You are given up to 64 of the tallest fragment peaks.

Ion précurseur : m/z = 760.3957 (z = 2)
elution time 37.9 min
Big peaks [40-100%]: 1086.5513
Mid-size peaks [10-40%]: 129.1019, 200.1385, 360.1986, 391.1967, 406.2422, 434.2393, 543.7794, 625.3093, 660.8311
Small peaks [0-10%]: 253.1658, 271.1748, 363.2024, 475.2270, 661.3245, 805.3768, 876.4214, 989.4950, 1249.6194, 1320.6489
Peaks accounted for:
mz,ion
360.1986,y3 +QGR
475.2270,y4 +D
805.3768,y7 +SKD
876.4214,y8 +A
989.4950,y9 +L
1086.5513,y10 +P
543.7794,y10^2
1249.6194,y11 +Y
625.3093,y11^2
1320.6489,y12 +A
660.8311,y12^2
200.1385,b2 +AK
271.1748,b3 +A
434.2393,b4 +Y
253.1658,b3-H2O
406.2422,a4
363.2024,int KAY
Call: AKAYPLASKDDQGR
P(correct): 0.99
Could also be: none in contention
Mods: none
Precursor error: -1.5 ppm
Matched intensity: 83%
Cleavages seen: 8 of 13
From protein: Inosine-5'-monophosphate dehydrogenase (guaB, Q88P22)
Location: 203-216

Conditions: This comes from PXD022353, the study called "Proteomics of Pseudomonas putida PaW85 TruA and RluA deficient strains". Taxonomy: Pseudomonas putida KT2440. The sample: strain: PaW85 (KT2440 isogenic); material: whole cells; genotype: wild type; medium: M9 glucose + casamino acids; time: mid-log phase. Cleavage enzyme: trypsin. Instrument of acquisition: LTQ Orbitrap XL.